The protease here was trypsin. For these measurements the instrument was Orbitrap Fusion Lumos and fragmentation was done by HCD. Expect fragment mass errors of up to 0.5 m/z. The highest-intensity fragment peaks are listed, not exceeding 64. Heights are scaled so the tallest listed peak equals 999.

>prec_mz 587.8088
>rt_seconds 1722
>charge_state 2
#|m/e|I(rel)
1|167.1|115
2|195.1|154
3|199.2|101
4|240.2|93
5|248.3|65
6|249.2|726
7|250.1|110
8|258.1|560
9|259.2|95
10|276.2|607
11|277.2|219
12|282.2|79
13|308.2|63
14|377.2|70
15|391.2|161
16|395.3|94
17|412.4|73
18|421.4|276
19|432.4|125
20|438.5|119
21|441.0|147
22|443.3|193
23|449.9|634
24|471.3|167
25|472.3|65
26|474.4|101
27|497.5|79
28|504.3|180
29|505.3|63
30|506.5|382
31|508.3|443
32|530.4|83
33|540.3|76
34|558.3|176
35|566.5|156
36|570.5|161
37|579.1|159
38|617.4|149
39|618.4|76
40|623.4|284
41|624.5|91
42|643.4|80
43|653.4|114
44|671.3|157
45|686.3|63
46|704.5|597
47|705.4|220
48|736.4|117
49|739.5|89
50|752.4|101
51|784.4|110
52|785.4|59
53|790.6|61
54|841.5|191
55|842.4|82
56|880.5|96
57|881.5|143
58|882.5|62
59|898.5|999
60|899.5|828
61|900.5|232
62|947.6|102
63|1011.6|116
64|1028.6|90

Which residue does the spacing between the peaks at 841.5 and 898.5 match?
With a residue mass of 57.0, glycine (G) matches the gap of 57.0.

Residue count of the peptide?
Length: 10 residues.

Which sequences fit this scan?
YLGHSILDEK
Match probability: 0.99
Lower-ranked matches: n/a

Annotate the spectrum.
y8 898.5 | a2 249.2 | y8++ 449.9 | y2 276.2 | y6 704.5 | y2-H2O 258.1 | y9++ 506.5 | y7++ 421.4 | y6 iso1 705.4 | b2 277.2 | a4 443.3 | y7 841.5 | y4 504.3 | b5 558.3 | b4 471.3 | y3 391.2 | prec-H2O++ 579.1 | b6 671.3 | y5 617.4 | b8-H2O or y8-NH3 881.5 | y9 1011.6 | b6-H2O 653.4 | b7 784.4 | y8-H2O 880.5 | b9 1028.6 | y7 iso1 842.4 | a6 643.4 | y9-H2O++ 497.5 | b5-H2O 540.3 | y5 iso1 618.4 | y7-H2O++ 412.4 | b4 iso1 472.3 | y4 iso1 505.3 | y6-H2O 686.3 | b7 iso1 785.4

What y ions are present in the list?
y2, y3, y4, y5, y6, y7, y8 and y9.

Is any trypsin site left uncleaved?
No missed cleavages.